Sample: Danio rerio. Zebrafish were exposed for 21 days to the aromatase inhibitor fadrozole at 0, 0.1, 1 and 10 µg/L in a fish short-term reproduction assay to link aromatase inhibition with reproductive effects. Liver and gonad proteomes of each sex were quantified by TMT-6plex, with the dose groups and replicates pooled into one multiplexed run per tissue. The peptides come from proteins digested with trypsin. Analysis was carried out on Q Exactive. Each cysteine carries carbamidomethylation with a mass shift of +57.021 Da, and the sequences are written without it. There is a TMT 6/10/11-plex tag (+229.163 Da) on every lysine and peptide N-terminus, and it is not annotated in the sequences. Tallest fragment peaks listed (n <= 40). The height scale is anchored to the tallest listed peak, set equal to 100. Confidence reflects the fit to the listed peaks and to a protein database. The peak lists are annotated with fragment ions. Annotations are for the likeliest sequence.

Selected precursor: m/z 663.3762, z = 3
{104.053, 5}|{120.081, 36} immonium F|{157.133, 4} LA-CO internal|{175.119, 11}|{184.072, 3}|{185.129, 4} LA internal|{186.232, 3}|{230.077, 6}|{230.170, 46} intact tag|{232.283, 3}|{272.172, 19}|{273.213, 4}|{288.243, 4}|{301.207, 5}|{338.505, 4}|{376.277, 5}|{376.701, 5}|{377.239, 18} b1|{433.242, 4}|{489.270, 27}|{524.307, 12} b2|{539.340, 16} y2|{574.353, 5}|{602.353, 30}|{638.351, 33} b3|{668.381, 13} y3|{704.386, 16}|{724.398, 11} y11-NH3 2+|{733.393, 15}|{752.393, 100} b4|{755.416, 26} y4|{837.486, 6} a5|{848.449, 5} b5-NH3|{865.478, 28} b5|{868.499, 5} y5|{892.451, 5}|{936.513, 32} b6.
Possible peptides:
1. FFNNLALALSEKY (99%)
Mods: only the fixed ones
Share of listed intensity explained: 69%
Bond coverage: 10 of 12
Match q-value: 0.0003
Stretches of unproven order: L7-A8, K12-Y13